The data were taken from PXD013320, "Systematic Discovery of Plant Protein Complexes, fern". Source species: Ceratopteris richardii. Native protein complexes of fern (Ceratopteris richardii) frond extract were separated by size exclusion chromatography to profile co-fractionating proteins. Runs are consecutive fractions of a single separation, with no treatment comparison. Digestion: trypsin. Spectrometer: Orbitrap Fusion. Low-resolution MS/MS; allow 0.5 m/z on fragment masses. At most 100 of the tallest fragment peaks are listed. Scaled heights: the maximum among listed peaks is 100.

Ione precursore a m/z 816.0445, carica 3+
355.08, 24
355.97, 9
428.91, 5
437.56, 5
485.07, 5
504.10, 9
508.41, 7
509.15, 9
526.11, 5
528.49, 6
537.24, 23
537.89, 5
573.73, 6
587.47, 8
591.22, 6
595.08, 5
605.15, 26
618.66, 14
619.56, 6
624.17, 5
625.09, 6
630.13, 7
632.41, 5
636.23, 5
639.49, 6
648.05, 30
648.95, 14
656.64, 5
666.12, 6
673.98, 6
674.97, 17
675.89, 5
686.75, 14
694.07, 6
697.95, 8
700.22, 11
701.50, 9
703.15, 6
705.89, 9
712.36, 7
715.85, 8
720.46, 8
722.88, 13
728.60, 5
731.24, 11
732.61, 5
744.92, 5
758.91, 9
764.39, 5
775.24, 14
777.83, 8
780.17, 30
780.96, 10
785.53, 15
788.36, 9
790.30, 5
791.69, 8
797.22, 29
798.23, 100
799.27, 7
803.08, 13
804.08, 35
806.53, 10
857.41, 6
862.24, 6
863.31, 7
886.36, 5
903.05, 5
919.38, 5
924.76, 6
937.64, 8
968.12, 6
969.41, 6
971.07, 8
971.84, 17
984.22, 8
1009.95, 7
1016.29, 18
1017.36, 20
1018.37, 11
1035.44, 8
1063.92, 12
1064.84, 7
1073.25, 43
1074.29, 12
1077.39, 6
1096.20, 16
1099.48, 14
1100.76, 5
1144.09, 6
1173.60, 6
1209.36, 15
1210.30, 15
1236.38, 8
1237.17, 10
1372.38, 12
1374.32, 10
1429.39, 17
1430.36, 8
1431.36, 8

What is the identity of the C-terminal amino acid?
Lysine (K)

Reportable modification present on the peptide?
Yes, record carbamidomethylation on C2 and carbamidomethylation on C16.

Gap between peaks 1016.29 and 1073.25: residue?
gap=56.96; residue=glycine (G); residue mass=57.02

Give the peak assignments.
- 504.10: y5
- 862.24: y8 +C[Carbamidomethyl]VV
- 919.38: y9 +G
- 1016.29: y10 +P
- 1073.25: y11 +G
- 537.24: y11++
- 1236.38: y12 +Y
- 618.66: y12++
- 775.24: y15++ +AQI
- 625.09: b5
- 971.84: b18++
- 694.07: b6-H2O
- 1074.29: y11 M+1

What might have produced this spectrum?
  DC[Carbamidomethyl]EGYSSVAQIYGPGC[Carbamidomethyl]VVQGATK	highly likely, 90%

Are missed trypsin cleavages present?
No missed sites.